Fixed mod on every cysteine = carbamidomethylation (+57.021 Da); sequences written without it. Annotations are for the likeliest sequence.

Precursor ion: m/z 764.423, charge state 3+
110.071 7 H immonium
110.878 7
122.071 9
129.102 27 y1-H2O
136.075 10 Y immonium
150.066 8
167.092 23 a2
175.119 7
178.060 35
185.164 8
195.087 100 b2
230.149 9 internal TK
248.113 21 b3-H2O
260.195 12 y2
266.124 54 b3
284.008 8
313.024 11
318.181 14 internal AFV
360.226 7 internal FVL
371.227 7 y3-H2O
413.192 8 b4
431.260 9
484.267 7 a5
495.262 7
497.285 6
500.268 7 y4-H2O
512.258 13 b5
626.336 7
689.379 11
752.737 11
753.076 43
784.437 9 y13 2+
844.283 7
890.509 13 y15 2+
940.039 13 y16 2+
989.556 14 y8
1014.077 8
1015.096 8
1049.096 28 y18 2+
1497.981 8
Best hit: GHAFVLVYSVTKKETLEELK 90%
Mods: none
Chemical formula: C106H171N25O31
Monoisotopic mass: 2290.2573 Da
Share of listed intensity explained: 65%
Backbone bonds with an ion: 7 of 19
Organism: Homo sapiens
Precursor neutral mass: 2290.247 Da
Order not fixed by the main ion series: G1-H2, L6-V7, Y8-K12, K13-E18, L19-K20

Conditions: In terms of species, the sample is from Homo sapiens. Proteolysis was carried out with trypsin. The experiment used HCD for fragmentation.